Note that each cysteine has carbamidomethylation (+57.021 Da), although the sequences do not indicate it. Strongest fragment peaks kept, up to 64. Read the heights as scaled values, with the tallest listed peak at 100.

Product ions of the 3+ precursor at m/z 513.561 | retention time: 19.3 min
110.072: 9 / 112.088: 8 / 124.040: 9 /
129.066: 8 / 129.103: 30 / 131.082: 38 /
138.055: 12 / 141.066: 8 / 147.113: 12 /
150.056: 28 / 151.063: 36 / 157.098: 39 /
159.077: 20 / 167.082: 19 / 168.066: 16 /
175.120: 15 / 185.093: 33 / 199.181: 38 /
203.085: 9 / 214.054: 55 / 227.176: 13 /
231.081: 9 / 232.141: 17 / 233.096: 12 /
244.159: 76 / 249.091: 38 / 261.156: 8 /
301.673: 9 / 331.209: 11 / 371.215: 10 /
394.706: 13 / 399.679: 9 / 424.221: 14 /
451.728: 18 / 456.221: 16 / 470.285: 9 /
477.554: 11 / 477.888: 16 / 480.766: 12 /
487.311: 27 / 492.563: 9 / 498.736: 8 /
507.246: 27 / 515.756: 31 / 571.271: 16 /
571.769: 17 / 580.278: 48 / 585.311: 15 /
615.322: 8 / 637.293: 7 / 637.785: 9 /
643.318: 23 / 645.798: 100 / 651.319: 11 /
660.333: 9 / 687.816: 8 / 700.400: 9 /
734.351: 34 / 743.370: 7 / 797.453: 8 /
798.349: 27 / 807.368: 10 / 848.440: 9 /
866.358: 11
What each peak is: 112.088 -> Imm-R-NH3 | 175.120 -> y1 | 185.093 -> b2-CH4SO | 231.081 -> b2-H2O | 232.141 -> y2 | 244.159 -> y4(2+) | 249.091 -> b2 | 301.673 -> y5(2+) | 371.215 -> y3-NH3 | 394.706 -> y7(2+) | 451.728 -> y8(2+) | 470.285 -> y4-NH3 | 487.311 -> y4 | 507.246 -> y9-NH3(2+) | 515.756 -> y9(2+) | 571.271 -> y10-H2O(2+) | 571.769 -> y10-NH3(2+) | 580.278 -> y10(2+) | 585.311 -> y5-NH3 | 645.798 -> y11(2+)
Peptide call: TM(ox)MEQNGEDVRGR 0.99
Backbone bonds with an ion: 9 of 12
Protein match: Apolipoprotein Eb (apoeb, A0A2R2UKZ3)
Species: Sparus aurata
Measured neutral mass: 1537.661 Da

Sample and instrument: Sample origin: Sparus aurata. Experimental condition: material: skin mucus; treatment: hypoxia. Proteins were cut into peptides with trypsin. The instrument was Q Exactive.